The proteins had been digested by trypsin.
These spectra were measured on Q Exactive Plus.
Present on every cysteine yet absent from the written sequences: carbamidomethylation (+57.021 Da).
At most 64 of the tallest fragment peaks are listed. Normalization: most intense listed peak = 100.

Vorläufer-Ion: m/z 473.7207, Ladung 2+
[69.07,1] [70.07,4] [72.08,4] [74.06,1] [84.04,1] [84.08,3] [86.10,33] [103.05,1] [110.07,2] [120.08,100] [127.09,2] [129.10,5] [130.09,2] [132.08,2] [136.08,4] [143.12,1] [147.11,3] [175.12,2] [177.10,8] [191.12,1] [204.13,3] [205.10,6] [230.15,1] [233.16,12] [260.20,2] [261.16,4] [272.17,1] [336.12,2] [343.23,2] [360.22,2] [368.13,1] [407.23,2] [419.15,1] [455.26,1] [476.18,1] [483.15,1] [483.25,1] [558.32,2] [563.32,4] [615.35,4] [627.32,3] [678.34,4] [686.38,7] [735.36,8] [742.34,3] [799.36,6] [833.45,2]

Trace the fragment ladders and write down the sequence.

The precursor is at m/z 473.7207, its charge is 2+, and its neutral mass is 945.427 Da.

The y series goes from the C-terminus, and its starting value is water plus a proton (19.018):
y1 147.11: +128.09 = K
y2 260.20: +113.09 = L/I
y3 407.23: +147.03 = M(+15.99)
y5 627.32: +220.09 = a gap that may be G + Y (this step gives no order)
y6 742.34: +115.02 = D
y7 799.36: +57.02 = G
What is left from the last y ion to MH+: 147.07 = F

Combined: FGD(220.09 Da)M[Oxidation]LK. These steps give only the mass of each gap. Leu and Ile weigh the same, so both are written L.

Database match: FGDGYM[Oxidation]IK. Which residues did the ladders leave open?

The gap of 220.09 is GY, calculated 220.085.
The peptide's calculated mass is 945.427 Da.

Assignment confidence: 99%
Labelled peaks: [(84.08, "K-NH3 immonium"), (86.10, "L/I immonium"), (120.08, "F immonium"), (129.10, "y1-H2O"), (130.09, "y1-NH3"), (136.08, "Y immonium"), (147.11, "y1"), (177.10, "a2"), (205.10, "b2"), (260.20, "y2"), (336.12, "int(DGY)"), (343.23, "y3-CH4SO"), (368.13, "int(GYM[Oxidation])"), (407.23, "y3"), (483.15, "int(DGYM[Oxidation])"), (563.32, "y5-CH4SO"), (627.32, "y5"), (678.34, "y6-CH4SO"), (735.36, "y7-CH4SO"), (742.34, "y6"), (799.36, "y7")]